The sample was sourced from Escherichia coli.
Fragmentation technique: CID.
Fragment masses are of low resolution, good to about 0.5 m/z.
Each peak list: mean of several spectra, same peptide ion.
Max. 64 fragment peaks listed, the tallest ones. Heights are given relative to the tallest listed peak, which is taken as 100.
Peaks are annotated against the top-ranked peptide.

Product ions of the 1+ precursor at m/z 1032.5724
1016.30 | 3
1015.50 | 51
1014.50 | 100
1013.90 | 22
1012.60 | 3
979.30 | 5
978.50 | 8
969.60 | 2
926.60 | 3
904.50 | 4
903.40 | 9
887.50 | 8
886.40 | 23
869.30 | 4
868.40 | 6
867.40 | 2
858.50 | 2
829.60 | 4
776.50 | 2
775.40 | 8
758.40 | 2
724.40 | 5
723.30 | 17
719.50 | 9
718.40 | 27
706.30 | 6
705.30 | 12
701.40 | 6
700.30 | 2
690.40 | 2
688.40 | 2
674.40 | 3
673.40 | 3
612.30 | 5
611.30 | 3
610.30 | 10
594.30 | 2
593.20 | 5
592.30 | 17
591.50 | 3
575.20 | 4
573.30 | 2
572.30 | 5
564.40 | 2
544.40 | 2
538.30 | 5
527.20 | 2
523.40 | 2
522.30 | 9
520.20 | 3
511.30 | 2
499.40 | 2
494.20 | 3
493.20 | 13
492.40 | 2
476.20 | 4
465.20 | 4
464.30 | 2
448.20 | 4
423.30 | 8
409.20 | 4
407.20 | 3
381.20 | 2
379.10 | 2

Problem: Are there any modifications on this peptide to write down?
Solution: No, nothing to report.

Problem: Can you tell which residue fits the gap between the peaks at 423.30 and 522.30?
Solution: The step is 99.00; valine (V) has residue mass 99.07 and matches it.

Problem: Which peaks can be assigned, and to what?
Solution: 423.30 -> y3 +LYK, 522.30 -> y4 +V, 718.40 -> y6 +PV, 903.40 -> y8 +GQ, 610.30 -> b6, 723.30 -> b7 +L, 886.40 -> b8 +Y, 493.20 -> b5-H2O, 592.30 -> b6-H2O, 705.30 -> b7-H2O, 1014.50 -> parent-H2O, 494.20 -> b5-H2O 13C, 523.40 -> y4 13C, 593.20 -> b6-H2O 13C, 611.30 -> b6 13C, 706.30 -> b7-H2O 13C, 719.50 -> y6 13C, 724.40 -> b7 13C, 887.50 -> b8 13C, 904.50 -> y8 13C

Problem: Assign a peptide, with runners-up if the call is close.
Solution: EGQPVVLYK, 99%

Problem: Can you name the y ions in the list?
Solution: y3, y4, y6 and y8.

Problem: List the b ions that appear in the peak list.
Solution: b6, b7 and b8.

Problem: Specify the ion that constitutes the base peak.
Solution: At m/z 1014.50: parent-H2O, corresponding to the whole peptide after loss of water.

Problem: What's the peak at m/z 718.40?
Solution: Identity of m/z 718.40: y6 - the last 6 residues (PVVLYK), charge 1+.